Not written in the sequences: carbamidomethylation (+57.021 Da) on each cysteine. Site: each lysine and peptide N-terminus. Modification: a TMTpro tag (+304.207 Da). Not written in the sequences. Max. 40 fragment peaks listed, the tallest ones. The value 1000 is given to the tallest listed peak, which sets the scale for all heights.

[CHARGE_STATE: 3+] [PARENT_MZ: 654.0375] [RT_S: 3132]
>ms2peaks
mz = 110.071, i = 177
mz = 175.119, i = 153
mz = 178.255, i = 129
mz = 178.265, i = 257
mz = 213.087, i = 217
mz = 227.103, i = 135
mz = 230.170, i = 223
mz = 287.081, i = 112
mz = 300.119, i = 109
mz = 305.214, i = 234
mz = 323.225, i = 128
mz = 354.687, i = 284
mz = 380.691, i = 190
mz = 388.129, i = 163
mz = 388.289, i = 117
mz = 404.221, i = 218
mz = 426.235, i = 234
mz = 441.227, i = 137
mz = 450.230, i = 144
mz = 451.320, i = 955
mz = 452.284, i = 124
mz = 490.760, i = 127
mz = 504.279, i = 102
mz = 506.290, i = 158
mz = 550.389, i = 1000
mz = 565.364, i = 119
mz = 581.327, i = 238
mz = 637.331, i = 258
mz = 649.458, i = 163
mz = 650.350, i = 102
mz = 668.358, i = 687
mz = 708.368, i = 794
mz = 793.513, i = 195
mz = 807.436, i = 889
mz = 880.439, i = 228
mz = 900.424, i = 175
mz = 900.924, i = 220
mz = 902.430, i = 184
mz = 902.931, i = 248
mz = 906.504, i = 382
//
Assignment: SNMAVVTCGSVVK
ID confidence: 0.99
Modifications: only the fixed ones
Elemental formula: C71[13C]14H148N18[15N]4O25S2
Monoisotopic mass: 1959.0778 Da
Bonds covered: 9 of 12
Protein match: Stromal cell-derived factor 2 (Sdf2, Q9DCT5)
Residues: 19-31
Species: Mus musculus
Termini: one end was not made by the enzyme
Residues the ladder does not order: S1-N2, T7-C8, G9-S10
Ion assignments: 305.214 (cleaved tag) | 451.320 (y1) | 506.290 (b2) | 550.389 (y2) | 637.331 (b3) | 649.458 (y3) | 708.368 (b4) | 793.513 (y5) | 807.436 (b5) | 906.504 (b6)

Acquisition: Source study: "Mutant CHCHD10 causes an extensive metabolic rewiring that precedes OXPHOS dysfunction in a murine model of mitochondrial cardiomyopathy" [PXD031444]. The sample was prepared from Mus musculus. Experimental condition: material: heart. The proteins underwent trypsin digestion. Note that the data were acquired on Orbitrap Fusion Lumos with HCD fragmentation.